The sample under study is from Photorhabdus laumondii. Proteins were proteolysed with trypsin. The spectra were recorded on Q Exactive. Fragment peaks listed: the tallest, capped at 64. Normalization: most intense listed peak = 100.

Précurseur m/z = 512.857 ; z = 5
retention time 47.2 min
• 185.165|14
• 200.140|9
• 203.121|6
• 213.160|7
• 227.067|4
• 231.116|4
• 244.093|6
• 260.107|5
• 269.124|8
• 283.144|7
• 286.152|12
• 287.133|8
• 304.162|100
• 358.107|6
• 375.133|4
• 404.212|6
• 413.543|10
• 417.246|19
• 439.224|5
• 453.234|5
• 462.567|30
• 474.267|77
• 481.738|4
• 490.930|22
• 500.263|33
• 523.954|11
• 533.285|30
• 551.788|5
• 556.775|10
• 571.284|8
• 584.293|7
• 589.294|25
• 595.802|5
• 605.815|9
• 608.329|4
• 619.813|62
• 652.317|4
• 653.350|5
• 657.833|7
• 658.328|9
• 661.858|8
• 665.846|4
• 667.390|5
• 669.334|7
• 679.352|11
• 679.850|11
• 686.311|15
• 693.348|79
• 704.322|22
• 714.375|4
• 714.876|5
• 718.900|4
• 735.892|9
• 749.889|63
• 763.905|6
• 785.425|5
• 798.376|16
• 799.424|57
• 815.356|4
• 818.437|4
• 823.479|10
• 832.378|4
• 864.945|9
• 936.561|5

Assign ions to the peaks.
[(185.165, "internal-IV-CO"), (203.121, "internal-VM-CO"), (213.160, "internal-IV"), (231.116, "internal-VM"), (244.093, "internal-QD"), (260.107, "internal-MQ"), (286.152, "y2-H2O"), (287.133, "y2-NH3"), (304.162, "y2"), (375.133, "internal-MQD"), (413.543, "b11(3+)"), (417.246, "y3"), (462.567, "b12(3+)"), (474.267, "y4"), (500.263, "b13(3+)"), (533.285, "b14(3+)"), (571.284, "y5-H2O"), (584.293, "internal-WHFI"), (589.294, "y5"), (619.813, "b11(2+)"), (686.311, "y6-H2O"), (693.348, "b12(2+)"), (704.322, "y6"), (749.889, "b13(2+)"), (799.424, "b14(2+)"), (815.356, "y7-NH3"), (832.378, "y7"), (864.945, "b15(2+)")]

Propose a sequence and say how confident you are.
APDHGALRPWHFIVMQDDGIER 0.99

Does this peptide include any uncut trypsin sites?
Zero.

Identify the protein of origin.
Putative NAD(P)H nitroreductase (GPY51_02340, A0A6L9JFI4), residues 36 to 57.

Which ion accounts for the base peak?
The peak at m/z 304.162 comes from y2, that is, the last 2 residues (ER), charge 1+.